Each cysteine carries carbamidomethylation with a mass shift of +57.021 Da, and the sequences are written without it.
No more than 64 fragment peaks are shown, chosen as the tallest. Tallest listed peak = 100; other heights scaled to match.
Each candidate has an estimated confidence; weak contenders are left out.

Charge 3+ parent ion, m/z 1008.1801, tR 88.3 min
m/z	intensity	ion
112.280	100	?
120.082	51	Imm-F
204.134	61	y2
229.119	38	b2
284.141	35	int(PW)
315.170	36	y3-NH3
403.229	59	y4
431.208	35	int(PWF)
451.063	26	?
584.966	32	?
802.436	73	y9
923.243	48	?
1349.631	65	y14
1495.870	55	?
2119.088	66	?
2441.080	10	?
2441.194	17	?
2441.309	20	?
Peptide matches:
#1 VETLDPWFLFGLGVVCGCGIAGSAIAQGK: tentative

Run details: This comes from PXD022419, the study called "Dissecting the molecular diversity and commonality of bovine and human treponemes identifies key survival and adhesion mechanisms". Protein digestion was performed with trypsin. Instrument: Q Exactive.